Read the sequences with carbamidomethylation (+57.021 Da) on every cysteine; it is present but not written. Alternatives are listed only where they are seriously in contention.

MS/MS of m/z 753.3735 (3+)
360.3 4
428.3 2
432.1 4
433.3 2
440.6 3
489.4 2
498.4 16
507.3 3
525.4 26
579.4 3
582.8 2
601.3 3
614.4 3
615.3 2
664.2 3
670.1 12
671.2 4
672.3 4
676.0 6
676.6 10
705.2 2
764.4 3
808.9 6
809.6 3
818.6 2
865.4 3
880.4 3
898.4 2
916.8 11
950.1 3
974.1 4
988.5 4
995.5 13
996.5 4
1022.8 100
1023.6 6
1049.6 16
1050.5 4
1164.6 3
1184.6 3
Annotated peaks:
* 432.1 = y6
* 579.4 = y7 +F
* 764.4 = y9 +QG
* 865.4 = y10 +T
* 1049.6 = y12 +PS
* 525.4 = y12++
* 1164.6 = y13 +D
* 582.8 = y13++
* 808.9 = y17++
* 916.8 = y19++ +SK
* 974.1 = y20++ +D
* 1022.8 = y21++ +P
* 614.4 = a6
* 1050.5 = y12 M+1
Top candidate: TIPDSKPQVQDPSTQGFGGGGGK
Confidence: 90%
Mods: none
Elemental formula: C96H152N28O35
Calculated monoisotopic mass: 2257.0975 Da
Error: +0.5 ppm
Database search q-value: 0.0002
Protein: Acriflavin resistance protein (B9G79_14055, A0A1Z3NAZ1)
Organism: Bdellovibrio bacteriovorus

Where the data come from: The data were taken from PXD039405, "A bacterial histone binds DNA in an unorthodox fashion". Digestion was done with trypsin. Fragmentation was carried out by CID. Fragment m/z values are accurate only to about 0.5.